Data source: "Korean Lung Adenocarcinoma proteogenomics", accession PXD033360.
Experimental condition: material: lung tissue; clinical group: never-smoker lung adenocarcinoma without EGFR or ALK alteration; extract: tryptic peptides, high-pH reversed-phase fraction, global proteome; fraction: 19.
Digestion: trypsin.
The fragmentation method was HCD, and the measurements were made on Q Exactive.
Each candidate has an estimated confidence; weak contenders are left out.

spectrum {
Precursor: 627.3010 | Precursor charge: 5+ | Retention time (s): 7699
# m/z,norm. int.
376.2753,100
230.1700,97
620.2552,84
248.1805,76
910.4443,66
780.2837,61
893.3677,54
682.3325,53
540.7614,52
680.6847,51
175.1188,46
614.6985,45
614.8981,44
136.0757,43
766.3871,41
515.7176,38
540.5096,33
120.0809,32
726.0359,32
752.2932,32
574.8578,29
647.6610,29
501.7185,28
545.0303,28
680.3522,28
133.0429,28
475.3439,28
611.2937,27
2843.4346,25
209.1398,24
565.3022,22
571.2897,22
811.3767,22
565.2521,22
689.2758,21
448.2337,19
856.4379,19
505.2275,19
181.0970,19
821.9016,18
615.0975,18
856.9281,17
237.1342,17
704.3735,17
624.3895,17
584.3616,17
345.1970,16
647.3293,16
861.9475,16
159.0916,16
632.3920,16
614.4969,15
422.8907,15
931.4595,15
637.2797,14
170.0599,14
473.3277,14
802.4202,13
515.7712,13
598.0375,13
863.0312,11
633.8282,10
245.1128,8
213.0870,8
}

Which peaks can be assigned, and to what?
175.1188  y1 +R
448.2337  y3 +C[Carbamidomethyl]L
611.2937  y4 +Y
682.3325  y5 +A
811.3767  y6 +E
910.4443  y7 +V
766.3871  y13++
345.1970  b1 +[TMT6plex]-D
505.2275  b2 +C[Carbamidomethyl]
620.2552  b3 +D
780.2837  b4 +C[Carbamidomethyl]
893.3677  b5 +L
515.7176  b6++ +H
565.2521  b7++ +V
752.2932  a4
614.4969  precursor-CH4SO^5
133.0429  immonium C(cam)
136.0757  immonium Y
230.1700  tag ion
614.6985  precursor-CH4SO^5 13C
614.8981  precursor-CH4SO^5 13C2
615.0975  precursor-CH4SO^5 13C3

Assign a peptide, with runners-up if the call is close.
[TMT6plex]-DC[Carbamidomethyl]DC[Carbamidomethyl]LHVVEPM[Oxidation]PVRGPDVEAYC[Carbamidomethyl]LR
Probability: 90%
Close rivals: none